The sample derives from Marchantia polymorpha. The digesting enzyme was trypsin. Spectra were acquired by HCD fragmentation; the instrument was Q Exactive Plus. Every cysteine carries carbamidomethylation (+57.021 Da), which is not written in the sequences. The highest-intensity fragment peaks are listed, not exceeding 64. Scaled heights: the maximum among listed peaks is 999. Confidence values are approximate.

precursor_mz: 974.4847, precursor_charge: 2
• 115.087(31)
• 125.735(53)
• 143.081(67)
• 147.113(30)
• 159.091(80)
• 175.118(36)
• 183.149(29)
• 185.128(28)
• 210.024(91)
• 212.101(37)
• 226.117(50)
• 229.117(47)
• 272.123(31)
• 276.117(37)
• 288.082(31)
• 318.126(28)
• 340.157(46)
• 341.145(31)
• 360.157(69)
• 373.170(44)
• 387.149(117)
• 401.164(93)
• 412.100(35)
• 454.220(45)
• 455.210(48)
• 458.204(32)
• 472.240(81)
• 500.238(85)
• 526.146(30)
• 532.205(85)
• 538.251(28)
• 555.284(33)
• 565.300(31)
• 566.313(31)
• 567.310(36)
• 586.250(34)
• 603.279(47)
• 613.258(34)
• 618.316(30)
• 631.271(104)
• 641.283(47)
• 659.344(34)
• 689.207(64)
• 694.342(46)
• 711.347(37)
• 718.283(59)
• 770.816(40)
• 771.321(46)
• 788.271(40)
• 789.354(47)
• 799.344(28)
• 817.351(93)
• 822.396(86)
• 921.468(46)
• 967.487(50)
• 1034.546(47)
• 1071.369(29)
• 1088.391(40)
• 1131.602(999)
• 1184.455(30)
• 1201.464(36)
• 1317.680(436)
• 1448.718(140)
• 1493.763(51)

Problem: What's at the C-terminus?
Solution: Lysine, K.

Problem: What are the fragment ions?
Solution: 147.113 = y1; 565.300 = y5; 694.342 = y6; 822.396 = y7; 921.468 = y8; 1034.546 = y9; 1131.602 = y10; 566.313 = y10++; 1317.680 = y11; 659.344 = y11++; 1448.718 = y12; 272.123 = b3; 387.149 = b4; 500.238 = b5; 631.271 = b6; 817.351 = b7; 613.258 = b6-H2O; 799.344 = b7-H2O; 472.240 = a5; 603.279 = a6; 789.354 = a7; 229.117 = DL internal; 288.082 = GDD internal; 318.126 = MW internal; 360.157 = DLM internal; 401.164 = GDDL internal; 567.310 = PLVQE internal; 159.091 = imm(W)

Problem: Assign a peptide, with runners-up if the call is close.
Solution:
1. VGDDLMWPLVQEMSTVK: firm, 99%

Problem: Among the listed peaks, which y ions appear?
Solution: y1, y5, y6, y7, y8, y9, y10, y11 and y12.